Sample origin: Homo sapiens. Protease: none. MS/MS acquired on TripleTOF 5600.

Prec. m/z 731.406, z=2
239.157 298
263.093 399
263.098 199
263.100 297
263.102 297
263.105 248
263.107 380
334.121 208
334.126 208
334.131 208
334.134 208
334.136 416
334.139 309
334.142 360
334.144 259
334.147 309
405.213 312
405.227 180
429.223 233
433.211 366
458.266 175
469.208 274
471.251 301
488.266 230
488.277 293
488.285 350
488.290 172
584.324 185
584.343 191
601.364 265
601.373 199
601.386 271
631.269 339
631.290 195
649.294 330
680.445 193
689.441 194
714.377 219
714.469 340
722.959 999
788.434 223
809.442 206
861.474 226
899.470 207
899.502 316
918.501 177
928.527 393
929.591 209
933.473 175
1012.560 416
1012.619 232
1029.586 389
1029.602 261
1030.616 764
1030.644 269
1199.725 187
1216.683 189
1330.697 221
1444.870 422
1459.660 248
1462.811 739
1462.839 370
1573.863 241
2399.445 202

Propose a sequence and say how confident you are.
FDAVTDVIIKNNL
Assignment confidence: confident
Could also be: none close

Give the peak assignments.
y4 at 488.285, y5 at 601.364, y6 at 714.469, y8 at 928.527, y9 at 1029.586, y11 at 1199.725, b2 at 263.102, b3 at 334.139, b4 at 433.211, b6 at 649.294, b11 at 1216.683, b12 at 1330.697, y4-NH3 at 471.251, y5-NH3 at 584.343, y9-NH3 at 1012.560, b6-H2O at 631.269, a4 at 405.213

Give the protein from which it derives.
Guanine nucleotide-binding protein G(i) subunit alpha-3 (GNAI3, P08754), residues 336 to 348; it is shared, with other genes numbering 2.

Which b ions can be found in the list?
b2, b3, b4, b6, b11 and b12.

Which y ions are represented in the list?
y4, y5, y6, y8, y9 and y11.

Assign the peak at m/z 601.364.
The identity of the m/z 601.364 peak is y5: the last 5 residues (IKNNL), charge 1+.